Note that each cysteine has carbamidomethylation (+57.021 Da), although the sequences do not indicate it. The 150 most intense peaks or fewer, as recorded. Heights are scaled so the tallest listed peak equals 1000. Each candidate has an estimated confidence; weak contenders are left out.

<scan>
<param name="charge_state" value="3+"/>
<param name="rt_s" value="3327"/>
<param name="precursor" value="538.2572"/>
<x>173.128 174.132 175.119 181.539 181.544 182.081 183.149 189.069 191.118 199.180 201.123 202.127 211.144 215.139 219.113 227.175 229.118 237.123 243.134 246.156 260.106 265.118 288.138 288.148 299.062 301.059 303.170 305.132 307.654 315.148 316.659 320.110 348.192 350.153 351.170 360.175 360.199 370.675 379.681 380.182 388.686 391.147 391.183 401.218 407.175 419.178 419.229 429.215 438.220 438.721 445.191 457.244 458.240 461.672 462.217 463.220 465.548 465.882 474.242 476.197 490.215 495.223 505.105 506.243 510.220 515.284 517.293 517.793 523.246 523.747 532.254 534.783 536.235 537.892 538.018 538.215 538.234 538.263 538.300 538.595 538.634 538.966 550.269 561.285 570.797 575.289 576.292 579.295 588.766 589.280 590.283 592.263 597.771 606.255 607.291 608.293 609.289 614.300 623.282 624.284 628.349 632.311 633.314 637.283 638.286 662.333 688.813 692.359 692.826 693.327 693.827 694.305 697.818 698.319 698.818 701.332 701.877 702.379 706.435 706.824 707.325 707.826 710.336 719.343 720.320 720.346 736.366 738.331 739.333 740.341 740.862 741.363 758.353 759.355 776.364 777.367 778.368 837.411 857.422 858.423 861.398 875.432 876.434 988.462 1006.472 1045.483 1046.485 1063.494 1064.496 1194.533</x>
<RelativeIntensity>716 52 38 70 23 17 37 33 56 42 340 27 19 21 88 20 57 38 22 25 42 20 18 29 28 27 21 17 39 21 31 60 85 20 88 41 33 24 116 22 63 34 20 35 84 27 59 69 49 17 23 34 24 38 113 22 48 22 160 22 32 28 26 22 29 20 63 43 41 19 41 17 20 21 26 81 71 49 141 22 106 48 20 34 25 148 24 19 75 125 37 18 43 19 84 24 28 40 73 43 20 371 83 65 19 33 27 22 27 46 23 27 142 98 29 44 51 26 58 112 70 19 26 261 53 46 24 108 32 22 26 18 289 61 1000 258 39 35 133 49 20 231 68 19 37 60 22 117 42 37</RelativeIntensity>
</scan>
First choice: SIFAMGMVGSGTNNAR
Confidence in the match: 99%
Close rivals: none close
Mods: none; Chemical formula: C66H109N21O22S2; Theoretical neutral mass: 1611.7497 Da; Bonds covered: 14 of 15; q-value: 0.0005; Protein: 26S proteasome non-ATPase regulatory subunit 2 (PSMD2, Q13200); Position in protein: 725-740; Organism: Homo sapiens; Measured neutral mass: 1611.750 Da; Order not shown by the fragments: S1-I2
Identified fragments: a2 (173.13), a2 isotope (174.13), y1 (175.12), internal-MG (189.07), internal-FA-CO (191.12), b2 (201.12), b2 isotope (202.13), internal-FA (219.11), y2 (246.16), internal-AMG (260.11), internal-GMV (288.14), y5++ (288.15), y6-H2O++ (307.65), y6++ (316.66), internal-MGM (320.11), b3 (348.19), internal-FAM (350.15), y7-H2O++ (351.17), y7++ (360.18), y3 (360.20), y8-H2O++ (379.68), y8-H2O++ isotope (380.18), y8++ (388.69), internal-AMGM (391.15), b4-H2O (401.22), internal-FAMG (407.18), internal-MGMV (419.18), b4 (419.23), y9-H2O++ (429.22), y9++ (438.22), y9++ isotope (438.72), y4 (474.24), y10-NH3++ (495.22), y11-H2O++ (523.25), y11-H2O++ isotope (523.75), y11++ (532.25), b5 (550.27), y5 (575.29), y5 isotope (576.29), a6 (579.30), y12-H2O++ (588.77), b6-H2O (589.28), b6-H2O isotope (590.28), y12++ (597.77), b6 (607.29), b6 isotope (608.29), y6-H2O (614.30), y6 (632.31), y6 isotope (633.31), y14-H2O++ (697.82), y14-H2O++ isotope (698.32), y14-H2O++ 2nd isotope (698.82), y7-H2O (701.33), y14++ (706.82), y14++ isotope (707.33), y14++ 2nd isotope (707.83), a7 (710.34), y7 (719.34), b7-H2O (720.32), y7 isotope (720.35), b7 (738.33), b7 isotope (739.33), b7 2nd isotope (740.34), y8-H2O (758.35), y8-H2O isotope (759.36), y8 (776.36), y8 isotope (777.37), y8 2nd isotope (778.37), y9-H2O (857.42), y9-H2O isotope (858.42), y9 (875.43), y9 isotope (876.43), y10-H2O (988.46), y10 (1006.47), y11-H2O (1045.48), y11-H2O isotope (1046.49), y11 (1063.49), y11 isotope (1064.50), y12 (1194.53)

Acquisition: Organism(s): Homo sapiens. Digestion of the proteins employed trypsin. The instrument was Orbitrap Eclipse.